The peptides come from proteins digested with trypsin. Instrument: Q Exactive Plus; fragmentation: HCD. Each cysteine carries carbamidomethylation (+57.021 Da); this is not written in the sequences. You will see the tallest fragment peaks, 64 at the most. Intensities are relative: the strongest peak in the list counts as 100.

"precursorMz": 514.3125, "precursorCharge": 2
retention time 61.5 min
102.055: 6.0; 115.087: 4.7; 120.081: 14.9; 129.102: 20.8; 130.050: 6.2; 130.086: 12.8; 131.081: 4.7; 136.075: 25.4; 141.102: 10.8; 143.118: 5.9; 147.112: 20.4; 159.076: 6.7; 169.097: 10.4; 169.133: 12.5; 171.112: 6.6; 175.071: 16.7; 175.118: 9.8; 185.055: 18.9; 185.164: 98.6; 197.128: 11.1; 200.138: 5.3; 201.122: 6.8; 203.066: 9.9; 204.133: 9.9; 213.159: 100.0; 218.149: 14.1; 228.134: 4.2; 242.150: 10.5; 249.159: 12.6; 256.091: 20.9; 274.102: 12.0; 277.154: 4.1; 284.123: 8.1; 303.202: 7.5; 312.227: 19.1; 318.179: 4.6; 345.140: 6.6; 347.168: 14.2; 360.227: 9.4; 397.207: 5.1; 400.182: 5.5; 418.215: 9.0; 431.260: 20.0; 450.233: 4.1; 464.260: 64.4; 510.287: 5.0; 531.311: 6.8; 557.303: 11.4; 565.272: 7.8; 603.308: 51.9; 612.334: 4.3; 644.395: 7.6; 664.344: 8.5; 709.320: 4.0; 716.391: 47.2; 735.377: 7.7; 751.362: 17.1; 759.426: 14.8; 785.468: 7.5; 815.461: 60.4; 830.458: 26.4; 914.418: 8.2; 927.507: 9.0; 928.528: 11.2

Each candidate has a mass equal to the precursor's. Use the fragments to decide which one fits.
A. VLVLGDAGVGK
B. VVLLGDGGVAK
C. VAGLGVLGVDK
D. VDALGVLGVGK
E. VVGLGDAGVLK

A: VLVLGDAGVGK. Matched b and y ion counts: 9 for A, 7 for B, 5 for C, 5 for D and 3 for E.

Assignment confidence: confident
Fragment ions: b2 213.159; a2 185.164; y9 815.461; y7 603.308; y8 716.391; y1-H2O 129.102; y1 147.112; y5 431.260; b3 312.227; y1-NH3 130.086; y2 204.133; y3 303.202; int(LG) 171.112; int(LG-CO) 143.118; int(AGV) 228.134
Looks chimeric with: VPADLLAEAK (2+, m/z 513.80): b2 197.128; y2 218.149; y5 531.311; y6 644.395; y7 759.426; y8 830.458; y9 927.507